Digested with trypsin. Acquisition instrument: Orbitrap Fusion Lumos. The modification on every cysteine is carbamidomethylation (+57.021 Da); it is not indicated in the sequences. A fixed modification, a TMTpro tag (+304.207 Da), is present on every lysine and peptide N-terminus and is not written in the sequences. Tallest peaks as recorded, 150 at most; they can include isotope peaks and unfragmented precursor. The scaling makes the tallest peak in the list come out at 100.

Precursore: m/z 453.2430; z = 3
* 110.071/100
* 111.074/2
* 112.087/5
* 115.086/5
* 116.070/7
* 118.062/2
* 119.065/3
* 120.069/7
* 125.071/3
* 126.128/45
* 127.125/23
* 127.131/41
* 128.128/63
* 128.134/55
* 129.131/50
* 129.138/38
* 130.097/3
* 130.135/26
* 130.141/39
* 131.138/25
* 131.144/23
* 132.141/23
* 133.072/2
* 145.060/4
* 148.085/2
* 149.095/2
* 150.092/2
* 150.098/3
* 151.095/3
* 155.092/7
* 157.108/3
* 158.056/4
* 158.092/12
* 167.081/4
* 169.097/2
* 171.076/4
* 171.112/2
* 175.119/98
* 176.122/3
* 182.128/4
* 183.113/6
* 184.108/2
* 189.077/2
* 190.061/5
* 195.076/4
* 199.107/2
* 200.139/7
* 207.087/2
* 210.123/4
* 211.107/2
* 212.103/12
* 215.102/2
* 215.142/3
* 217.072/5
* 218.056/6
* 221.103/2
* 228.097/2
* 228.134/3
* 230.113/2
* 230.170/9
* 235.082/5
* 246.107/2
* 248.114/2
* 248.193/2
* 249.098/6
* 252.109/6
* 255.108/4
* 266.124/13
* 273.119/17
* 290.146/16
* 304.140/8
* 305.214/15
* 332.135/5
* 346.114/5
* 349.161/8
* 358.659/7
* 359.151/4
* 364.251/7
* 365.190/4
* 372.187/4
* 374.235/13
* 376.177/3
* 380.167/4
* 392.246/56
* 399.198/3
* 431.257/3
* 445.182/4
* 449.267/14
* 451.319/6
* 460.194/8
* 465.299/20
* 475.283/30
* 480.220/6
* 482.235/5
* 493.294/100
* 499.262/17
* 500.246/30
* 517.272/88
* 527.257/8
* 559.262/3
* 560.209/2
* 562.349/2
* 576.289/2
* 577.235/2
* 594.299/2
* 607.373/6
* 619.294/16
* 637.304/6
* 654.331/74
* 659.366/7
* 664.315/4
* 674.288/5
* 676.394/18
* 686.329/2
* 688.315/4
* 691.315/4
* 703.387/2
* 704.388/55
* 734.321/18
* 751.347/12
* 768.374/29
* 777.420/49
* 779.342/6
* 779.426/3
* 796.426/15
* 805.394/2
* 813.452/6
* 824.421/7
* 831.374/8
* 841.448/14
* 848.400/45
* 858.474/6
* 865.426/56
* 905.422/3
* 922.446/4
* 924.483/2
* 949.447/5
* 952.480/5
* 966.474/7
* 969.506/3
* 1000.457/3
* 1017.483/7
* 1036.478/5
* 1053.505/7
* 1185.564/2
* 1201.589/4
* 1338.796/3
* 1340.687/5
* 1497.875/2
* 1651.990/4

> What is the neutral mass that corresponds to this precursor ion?
1356.707 Da, i.e. (m/z − 1.00728) × 3.

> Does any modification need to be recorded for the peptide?
None to report.

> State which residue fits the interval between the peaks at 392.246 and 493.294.
The separation is 101.048, consistent with threonine (T) at residue mass 101.048.

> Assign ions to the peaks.
175.119 = y1 +R | 290.146 = y2 +D | 517.272 = y4 +QV | 654.331 = y5 +H | 768.374 = y6 +N | 865.426 = y7 +P | 966.474 = y8 +T | 392.246 = b1 +S | 493.294 = b2 +T | 704.388 = b4 +PN | 841.448 = b5 +H | 969.506 = b6 +Q | 157.108 = y1-H2O | 158.092 = y1-NH3 | 273.119 = y2-NH3 | 372.187 = y3-NH3 | 499.262 = y4-H2O | 500.246 = y4-NH3 | 637.304 = y5-NH3 | 751.347 = y6-NH3 | 376.177 = y6-NH3^2+ | 848.400 = y7-NH3 | 949.447 = y8-NH3 | 475.283 = b2-H2O | 824.421 = b5-NH3 | 952.480 = b6-NH3 | 364.251 = a1 | 465.299 = a2 | 562.349 = a3 | 676.394 = a4 | 813.452 = a5 | 171.112 = int. TP-CO | 184.108 = int. PN-CO | 199.107 = int. TP | 200.139 = int. QV-CO | 212.103 = int. PN | 215.102 = int. VD | 228.134 = int. QV | 252.109 = int. NH | 266.124 = int. HQ | 349.161 = int. PNH | 365.190 = int. HQV | 380.167 = int. NHQ | 480.220 = int. HQVD | 576.289 = int. PNHQV | 691.315 = int. PNHQVD | 110.071 = imm H | 112.087 = imm R-NH3 | 305.214 = tag ion | 126.128 = reporter | 127.125 = reporter | 127.131 = reporter | 128.128 = reporter | 128.134 = reporter | 129.131 = reporter | 129.138 = reporter | 130.135 = reporter | 130.141 = reporter | 131.138 = reporter | 131.144 = reporter | 132.141 = reporter | 111.074 = imm H M+1 | 176.122 = y1 M+1

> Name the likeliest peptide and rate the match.
STPNHQVDR (99%)

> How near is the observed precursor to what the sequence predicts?
Theoretical m/z = 453.2430, thus error = +0.1 ppm.

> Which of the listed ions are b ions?
b1, b2, b4, b5 and b6.